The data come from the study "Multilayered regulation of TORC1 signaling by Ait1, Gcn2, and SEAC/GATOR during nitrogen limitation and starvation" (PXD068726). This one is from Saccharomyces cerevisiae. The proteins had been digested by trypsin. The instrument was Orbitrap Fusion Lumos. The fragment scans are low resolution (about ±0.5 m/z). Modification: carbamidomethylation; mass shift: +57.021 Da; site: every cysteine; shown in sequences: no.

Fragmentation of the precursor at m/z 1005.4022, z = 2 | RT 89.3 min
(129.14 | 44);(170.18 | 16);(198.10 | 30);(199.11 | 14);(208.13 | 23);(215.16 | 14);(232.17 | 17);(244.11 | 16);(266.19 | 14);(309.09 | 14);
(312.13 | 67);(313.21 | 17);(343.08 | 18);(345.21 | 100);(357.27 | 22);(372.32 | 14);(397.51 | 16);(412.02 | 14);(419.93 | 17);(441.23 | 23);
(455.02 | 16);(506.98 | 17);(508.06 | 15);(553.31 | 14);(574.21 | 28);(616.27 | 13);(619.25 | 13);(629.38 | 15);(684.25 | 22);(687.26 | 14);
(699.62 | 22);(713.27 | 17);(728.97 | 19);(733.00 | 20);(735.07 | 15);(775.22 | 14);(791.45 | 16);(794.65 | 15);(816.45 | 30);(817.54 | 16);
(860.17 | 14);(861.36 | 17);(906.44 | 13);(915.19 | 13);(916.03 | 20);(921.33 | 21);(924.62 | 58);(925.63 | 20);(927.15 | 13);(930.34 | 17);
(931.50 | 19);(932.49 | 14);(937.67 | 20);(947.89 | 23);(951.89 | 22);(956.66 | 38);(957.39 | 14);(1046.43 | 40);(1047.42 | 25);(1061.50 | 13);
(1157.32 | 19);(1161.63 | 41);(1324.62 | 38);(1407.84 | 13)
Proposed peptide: S[Phospho]KNEM[Oxidation]YDDDELNDLGR 0.95
Calculated mass: 2008.7721 Da | Precursor error: +8.8 ppm | Cleavages seen: 9 of 15 | From protein: Na(+)/H(+) antiporter (NHA1, Q99271) | Organism: Saccharomyces cerevisiae | Precursor neutral mass: 2008.790 Da
Annotation:
232.17,y2+
345.21,y3+
574.21,y5+
687.26,y6+
816.45,y7+
931.50,y8+
1046.43,y9+
1161.63,y10+
1324.62,y11+
215.16,y2-NH3+
198.10,b2-H3PO4+
312.13,b3-H3PO4+
441.23,b4-H3PO4+
956.66,precursor-H3PO4++
817.54,y7+ 13C
932.49,y8+ 13C
1047.42,y9+ 13C